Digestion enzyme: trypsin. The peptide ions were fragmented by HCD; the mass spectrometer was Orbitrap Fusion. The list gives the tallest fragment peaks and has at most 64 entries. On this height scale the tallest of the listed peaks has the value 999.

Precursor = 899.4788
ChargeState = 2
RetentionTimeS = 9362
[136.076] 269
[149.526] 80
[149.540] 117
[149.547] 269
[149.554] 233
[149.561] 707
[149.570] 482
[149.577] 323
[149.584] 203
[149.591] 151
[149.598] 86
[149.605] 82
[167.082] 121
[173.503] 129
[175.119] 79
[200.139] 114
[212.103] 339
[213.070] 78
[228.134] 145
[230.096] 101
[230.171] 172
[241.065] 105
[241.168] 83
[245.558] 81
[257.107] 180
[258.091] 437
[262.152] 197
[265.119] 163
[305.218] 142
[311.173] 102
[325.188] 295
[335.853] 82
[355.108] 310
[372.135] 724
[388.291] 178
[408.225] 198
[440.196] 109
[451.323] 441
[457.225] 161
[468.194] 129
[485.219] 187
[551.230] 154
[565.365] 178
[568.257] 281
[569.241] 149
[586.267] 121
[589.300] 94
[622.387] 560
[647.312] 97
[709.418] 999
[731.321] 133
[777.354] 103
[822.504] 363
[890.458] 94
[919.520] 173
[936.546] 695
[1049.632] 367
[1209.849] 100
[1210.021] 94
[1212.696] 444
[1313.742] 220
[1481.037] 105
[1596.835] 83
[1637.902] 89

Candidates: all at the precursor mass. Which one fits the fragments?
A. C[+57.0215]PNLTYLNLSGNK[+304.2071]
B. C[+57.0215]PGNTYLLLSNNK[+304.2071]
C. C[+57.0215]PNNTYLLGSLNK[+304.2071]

The answer is A, C[+57.0215]PNLTYLNLSGNK[+304.2071]. Matched b and y ions by option: 13 for A, 4 for B and 6 for C.

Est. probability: 0.99
Peak labels: 709.418 y4, 372.135 b3, 936.546 y6, 622.387 y3, 1212.696 y8, 451.323 y1, 258.091 b2, 1049.632 y7, 822.504 y5, 212.103 int. PN, 355.108 b3-NH3, 325.188 int. PNL, 568.257 b5-H2O, 136.076 imm Y, 1313.742 y9, 485.219 b4, 565.365 y2, 919.520 y6-NH3, 265.119 int. TY, 457.225 a4, 569.241 b5-NH3, 228.134 int. NL, 731.321 b6-H2O, 468.194 b4-NH3, 586.267 b5, 200.139 int. NL-CO, 230.096 a2, 589.300 int. PNLTY